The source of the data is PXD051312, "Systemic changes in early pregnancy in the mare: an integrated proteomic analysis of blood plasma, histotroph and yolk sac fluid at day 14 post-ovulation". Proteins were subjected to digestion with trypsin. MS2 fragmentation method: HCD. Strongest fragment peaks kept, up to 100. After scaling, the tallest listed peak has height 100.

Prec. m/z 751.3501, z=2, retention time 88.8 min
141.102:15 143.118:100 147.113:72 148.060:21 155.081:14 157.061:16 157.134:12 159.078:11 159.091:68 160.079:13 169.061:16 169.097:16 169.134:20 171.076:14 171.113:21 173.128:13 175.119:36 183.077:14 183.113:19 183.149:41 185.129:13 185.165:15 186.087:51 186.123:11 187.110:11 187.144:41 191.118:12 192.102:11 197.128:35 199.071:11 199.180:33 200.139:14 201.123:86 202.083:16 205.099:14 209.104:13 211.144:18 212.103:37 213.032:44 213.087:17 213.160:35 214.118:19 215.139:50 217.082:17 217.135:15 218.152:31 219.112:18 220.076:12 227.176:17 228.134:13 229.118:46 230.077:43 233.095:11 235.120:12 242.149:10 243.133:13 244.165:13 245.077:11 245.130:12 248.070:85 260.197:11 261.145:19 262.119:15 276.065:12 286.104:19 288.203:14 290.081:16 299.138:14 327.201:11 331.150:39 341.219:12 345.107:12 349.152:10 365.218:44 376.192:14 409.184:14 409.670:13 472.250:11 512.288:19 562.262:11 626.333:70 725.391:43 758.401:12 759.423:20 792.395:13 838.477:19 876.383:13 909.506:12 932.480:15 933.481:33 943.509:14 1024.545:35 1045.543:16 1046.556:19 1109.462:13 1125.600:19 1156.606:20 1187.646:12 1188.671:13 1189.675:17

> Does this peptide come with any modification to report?
Yes. On the peptide: carbamidomethylation on C2.

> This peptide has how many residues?
Peptide length = 13 residues.

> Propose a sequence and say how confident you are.
SC(cam)ETDALVNFFAK [high]

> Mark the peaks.
y(1) at 147.113; y(2)-H2O at 200.139; y(2)-NH3 at 201.123; y(2) at 218.152; a(2) at 220.076; b(2) at 248.070; int. LVN at 327.201; y(3) at 365.218; int. NFF at 409.184; y(4) at 512.288; y(5) at 626.333; y(6) at 725.391; y(7) at 838.477; b(8) at 876.383; y(8) at 909.506; y(9) at 1024.545; y(10) at 1125.600

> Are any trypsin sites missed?
There are none.

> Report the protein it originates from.
SEC24 homolog D, COPII coat complex component (SEC24D, A0A5F5PRG7), residues 797 to 809; it is shared, with other genes numbering 1.